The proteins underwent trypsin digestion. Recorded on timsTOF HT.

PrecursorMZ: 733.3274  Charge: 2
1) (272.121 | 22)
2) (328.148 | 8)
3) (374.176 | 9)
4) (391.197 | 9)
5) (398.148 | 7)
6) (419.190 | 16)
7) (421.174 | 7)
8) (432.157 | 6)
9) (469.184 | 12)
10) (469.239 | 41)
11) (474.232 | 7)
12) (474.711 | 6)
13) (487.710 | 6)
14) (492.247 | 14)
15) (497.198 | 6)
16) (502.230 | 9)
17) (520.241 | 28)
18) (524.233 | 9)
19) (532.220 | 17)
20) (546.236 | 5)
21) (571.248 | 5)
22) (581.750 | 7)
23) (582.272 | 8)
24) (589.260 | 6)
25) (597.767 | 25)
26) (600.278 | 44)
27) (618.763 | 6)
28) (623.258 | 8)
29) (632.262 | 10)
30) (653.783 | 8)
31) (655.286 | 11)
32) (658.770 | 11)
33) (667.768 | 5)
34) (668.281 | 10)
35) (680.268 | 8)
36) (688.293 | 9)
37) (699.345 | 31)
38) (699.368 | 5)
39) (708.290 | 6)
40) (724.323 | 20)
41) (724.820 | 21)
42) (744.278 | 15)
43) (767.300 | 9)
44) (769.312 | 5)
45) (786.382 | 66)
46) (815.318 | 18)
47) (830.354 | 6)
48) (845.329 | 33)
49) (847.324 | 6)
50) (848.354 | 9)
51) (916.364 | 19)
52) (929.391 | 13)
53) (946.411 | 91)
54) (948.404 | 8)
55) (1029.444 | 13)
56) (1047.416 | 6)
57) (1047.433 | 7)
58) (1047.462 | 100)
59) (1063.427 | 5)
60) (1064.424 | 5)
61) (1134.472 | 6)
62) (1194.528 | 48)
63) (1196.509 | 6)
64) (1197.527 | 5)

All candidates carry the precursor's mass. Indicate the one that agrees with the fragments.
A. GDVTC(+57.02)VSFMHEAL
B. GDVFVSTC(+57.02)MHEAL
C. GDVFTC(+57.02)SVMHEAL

Option C, GDVFTC(+57.02)SVMHEAL. Matches (b and y ions) = 9 for A, 12 for B and 17 for C.

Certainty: 99%
Assigned peaks: y_9 = 1047.462, y_8 = 946.411, y_7 = 786.382, y_10 = 1194.528, y_5 = 600.278, y_4 = 469.239, y_6 = 699.345, b_5 = 520.241, y_10 2+ = 597.767, b_3 = 272.121, p-NH3 2+ = 724.820, p-H2O 2+ = 724.323, b_4 = 419.190, a_5 = 492.247, y_9-H2O = 1029.444, MHEA internal = 469.184, b_12-H2O 2+ = 658.770, b_11 2+ = 632.262, y_9 2+ = 524.233, b_5-H2O = 502.230, b_8-H2O = 848.354, b_7 = 767.300, a_4 = 391.197, y_5-H2O = 582.272, b_11-H2O 2+ = 623.258, b_6 = 680.268, MHE internal = 398.148, b_10 = 1134.472, b_12 2+ = 667.768